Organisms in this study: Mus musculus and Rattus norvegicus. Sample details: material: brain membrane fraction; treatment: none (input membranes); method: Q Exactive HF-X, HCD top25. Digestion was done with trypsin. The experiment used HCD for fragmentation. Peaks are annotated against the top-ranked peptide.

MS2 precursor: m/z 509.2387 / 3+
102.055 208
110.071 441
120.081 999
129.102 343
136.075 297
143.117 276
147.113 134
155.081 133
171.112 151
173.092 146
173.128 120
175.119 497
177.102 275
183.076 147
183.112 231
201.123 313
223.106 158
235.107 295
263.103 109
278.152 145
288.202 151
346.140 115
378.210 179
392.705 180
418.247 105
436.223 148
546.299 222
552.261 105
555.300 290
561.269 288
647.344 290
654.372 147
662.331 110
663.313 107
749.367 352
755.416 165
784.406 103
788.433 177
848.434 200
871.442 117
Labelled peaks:
| m/z | ion |
|---|---|
| 175.119 | y1 |
| 546.299 | y5 |
| 647.344 | y6 |
| 784.406 | y7 |
| 392.705 | y7^2 |
| 871.442 | y8 |
| 436.223 | y8^2 |
| 561.269 | y10^2 |
| 663.313 | y12^2 |
| 552.261 | y10-H2O^2 |
| 183.076 | b2-H2O |
| 102.055 | a1 |
| 173.092 | a2 |
| 143.117 | int. GL-CO |
| 171.112 | int. GL |
| 173.128 | int. LS-CO |
| 183.112 | int. LS-H2O |
| 201.123 | int. LS |
| 235.107 | int. FS |
| 110.071 | imm. H |
| 120.081 | imm. F |
| 136.075 | imm. Y |
Best candidate: EAGFSYSHTGLSNR
Confidence: very high, 99%
Mods: none
Molecular formula: C65H96N20O23
Calculated monoisotopic mass: 1524.6957 Da
Error: -0.9 ppm
Share of listed intensity explained: 63%
Backbone bonds with an ion: 7 of 13